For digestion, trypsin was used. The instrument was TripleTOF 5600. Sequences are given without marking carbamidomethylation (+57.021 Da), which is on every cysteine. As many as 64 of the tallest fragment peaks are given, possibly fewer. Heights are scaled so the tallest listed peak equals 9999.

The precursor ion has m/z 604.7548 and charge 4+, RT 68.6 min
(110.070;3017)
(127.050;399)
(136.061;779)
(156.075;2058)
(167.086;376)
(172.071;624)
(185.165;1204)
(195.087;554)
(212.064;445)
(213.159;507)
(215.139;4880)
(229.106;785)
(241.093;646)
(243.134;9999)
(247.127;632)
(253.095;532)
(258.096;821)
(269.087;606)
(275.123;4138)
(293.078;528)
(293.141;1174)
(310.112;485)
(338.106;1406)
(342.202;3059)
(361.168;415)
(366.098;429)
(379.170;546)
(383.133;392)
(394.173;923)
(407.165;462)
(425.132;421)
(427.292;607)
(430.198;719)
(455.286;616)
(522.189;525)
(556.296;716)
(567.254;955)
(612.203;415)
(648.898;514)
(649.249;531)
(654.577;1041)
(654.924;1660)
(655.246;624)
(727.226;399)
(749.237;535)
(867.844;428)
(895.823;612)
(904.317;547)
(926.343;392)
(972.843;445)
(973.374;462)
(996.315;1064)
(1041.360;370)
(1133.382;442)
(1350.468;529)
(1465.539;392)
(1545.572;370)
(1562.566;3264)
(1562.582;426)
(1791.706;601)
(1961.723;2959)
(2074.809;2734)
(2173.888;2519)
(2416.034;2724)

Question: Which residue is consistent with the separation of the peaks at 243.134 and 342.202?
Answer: The interval measures 99.068 and matches valine (V), residue mass 99.068.

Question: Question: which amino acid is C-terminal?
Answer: It is histidine (H).

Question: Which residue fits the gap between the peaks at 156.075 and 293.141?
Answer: The spacing comes out at 137.066. That corresponds to histidine (H), residue mass 137.059.

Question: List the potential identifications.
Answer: LEVIGNGGNPDGHDDEDDHHHH
Posterior probability: 99%

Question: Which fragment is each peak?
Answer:
b2: 243.134
a2: 215.139
y2-H2O: 275.123
y13: 1562.566
b3: 342.202
imm. H: 110.070
y18: 1961.723
y19: 2074.809
y20: 2173.888
y1: 156.075
VI-CO internal: 185.165
y2: 293.141
y18+++: 654.577
y4: 567.254
y3: 430.198
GN internal: 172.071
b4: 455.286
y16++: 895.823
a4: 427.292
GH internal: 195.087
HD internal: 253.095
y11: 1350.468
VI internal: 213.159
DGH internal: 310.112
PDGH internal: 407.165
y18-NH3++: 972.843
y7: 926.343
y12: 1465.539
y8: 1041.360

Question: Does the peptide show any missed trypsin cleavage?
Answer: Missed cleavages: none.

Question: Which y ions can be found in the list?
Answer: y1, y2, y3, y4, y7, y8, y11, y12, y13, y16, y18, y19 and y20.

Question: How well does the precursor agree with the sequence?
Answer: m/z (calc) = 604.7538; error = +1.7 ppm.